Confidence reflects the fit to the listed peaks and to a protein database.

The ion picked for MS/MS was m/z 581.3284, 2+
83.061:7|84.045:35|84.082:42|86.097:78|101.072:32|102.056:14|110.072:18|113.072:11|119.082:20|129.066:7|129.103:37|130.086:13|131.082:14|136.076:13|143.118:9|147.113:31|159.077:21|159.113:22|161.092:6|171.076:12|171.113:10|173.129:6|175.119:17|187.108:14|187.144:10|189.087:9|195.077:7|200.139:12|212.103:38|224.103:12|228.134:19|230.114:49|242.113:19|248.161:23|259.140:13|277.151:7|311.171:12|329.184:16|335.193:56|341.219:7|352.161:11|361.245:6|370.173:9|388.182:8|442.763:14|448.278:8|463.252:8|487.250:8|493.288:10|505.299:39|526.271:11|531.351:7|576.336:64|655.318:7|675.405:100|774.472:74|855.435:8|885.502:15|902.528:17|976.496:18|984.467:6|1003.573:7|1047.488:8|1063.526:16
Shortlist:
  ASTQVVAGISTK, high, 99%
PTMs: none
Chemical formula: C49H88N14O18
Intensity explained: 77%
Observed mass: 1160.642 Da
Explained peaks: 147.11 is y(1), 248.16 is y(2), 335.19 is y(3), 448.28 is y(4), 505.30 is y(5), 576.34 is y(6), 675.41 is y(7), 774.47 is y(8), 902.53 is y(9), 1003.57 is y(10), 159.08 is b(2), 388.18 is b(4), 487.25 is b(5), 129.10 is y(1)-H2O, 130.09 is y(1)-NH3, 885.50 is y(9)-NH3, 442.76 is y(9)-H2O 2+, 493.29 is y(10)-H2O 2+, 242.11 is b(3)-H2O, 370.17 is b(4)-H2O, 131.08 is a(2), 129.07 is int(AG), 143.12 is int(VA-CO), 161.09 is int(ST-CO), 171.08 is int(ST-H2O), 171.11 is int(VA), 189.09 is int(ST), 200.14 is int(QV-CO), 212.10 is int(TQ-H2O), 228.13 is int(QV), 230.11 is int(TQ), 311.17 is int(TQV-H2O), 329.18 is int(TQV), 341.22 is int(VAGI), 84.05 is imm(Q-NH3), 84.08 is imm(K-NH3), 86.10 is imm(L/I), 101.07 is imm(Q)

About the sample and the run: Proteins were proteolysed with trypsin. Fragmented by HCD.